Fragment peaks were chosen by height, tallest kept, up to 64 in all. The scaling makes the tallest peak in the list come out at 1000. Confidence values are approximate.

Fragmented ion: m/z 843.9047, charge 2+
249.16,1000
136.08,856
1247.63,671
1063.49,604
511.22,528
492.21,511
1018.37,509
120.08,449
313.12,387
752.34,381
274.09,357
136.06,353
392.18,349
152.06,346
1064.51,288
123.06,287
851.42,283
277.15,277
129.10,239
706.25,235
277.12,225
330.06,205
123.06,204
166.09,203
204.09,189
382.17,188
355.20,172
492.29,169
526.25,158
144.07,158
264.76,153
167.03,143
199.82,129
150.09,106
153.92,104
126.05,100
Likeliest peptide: YAFEIPDVPEKSEY
Probability: 90%
Not ruled out: none
Modified residues: none; Formula: C79H111N15O26; Calculated monoisotopic mass: 1685.7825 Da; Precursor error: +7.3 ppm; Matched intensity: 31%; Backbone bonds with an ion: 6 of 13; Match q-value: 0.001; Organism: Homo sapiens; Measured neutral mass: 1685.795 Da; Residues whose order the peaks leave open: Y1-F3, P6-D7, P9-E10, K11-Y14
Marked peaks:
- 526.25: y4
- 752.34: y6
- 851.42: y7
- 1063.49: y9
- 382.17: b3
- 511.22: b4
- 355.20: int(PEK)
- 120.08: F immonium
- 136.08: Y immonium

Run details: The specimen is from Homo sapiens. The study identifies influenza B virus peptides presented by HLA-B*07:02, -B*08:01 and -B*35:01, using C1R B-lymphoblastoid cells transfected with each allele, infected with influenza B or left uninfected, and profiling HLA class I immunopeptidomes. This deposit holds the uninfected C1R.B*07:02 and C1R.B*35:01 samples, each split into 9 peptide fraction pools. Experimental condition: strain: C1R.B*35:01; material: B-lymphoblastoid cells; genotype: transfected with HLA-B*35:01; treatment: uninfected; extract: HLA class I peptides immunopurified with W6/32 antibody; fraction: pool 5. A protease was not used on the sample before the peptides were measured. Spectra from Q Exactive.